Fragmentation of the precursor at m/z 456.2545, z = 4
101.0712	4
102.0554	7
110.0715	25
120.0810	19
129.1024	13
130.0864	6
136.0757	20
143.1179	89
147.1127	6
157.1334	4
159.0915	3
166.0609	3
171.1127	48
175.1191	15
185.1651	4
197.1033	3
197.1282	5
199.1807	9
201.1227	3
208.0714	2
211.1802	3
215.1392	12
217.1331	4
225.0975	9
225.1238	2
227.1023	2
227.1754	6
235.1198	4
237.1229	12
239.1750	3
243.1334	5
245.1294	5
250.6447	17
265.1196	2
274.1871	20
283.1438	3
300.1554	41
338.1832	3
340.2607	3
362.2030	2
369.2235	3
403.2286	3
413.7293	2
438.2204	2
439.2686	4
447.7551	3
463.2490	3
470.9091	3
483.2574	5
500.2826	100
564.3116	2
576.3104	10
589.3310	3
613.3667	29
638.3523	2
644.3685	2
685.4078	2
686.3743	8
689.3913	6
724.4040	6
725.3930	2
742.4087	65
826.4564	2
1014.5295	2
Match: LLSHPFLSTHLGSSVAR
Confidence: 0.99
Theoretical neutral mass: 1820.9897 Da
Error: -0.5 ppm
Share of listed intensity explained: 16%
Precursor neutral mass: 1820.989 Da
Annotated peaks: 110.0715 [H immonium] | 120.0810 [F immonium] | 175.1191 [y1] | 199.1807 [a2] | 217.1331 [b4-H2O²⁺] | 227.1754 [b2] | 413.7293 [y8²⁺] | 564.3116 [y11²⁺] | 576.3104 [y6] | 686.3743 [y13²⁺] | 689.3913 [y7] | 826.4564 [y8] | 1014.5295 [y10]

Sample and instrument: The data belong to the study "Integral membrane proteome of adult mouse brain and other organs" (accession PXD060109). Sampled organism(s): Mus musculus. Sample conditions: genotype: wild type; material: lung; extract: integral membrane fraction (carbonate-extracted); time: adult. Protease: trypsin.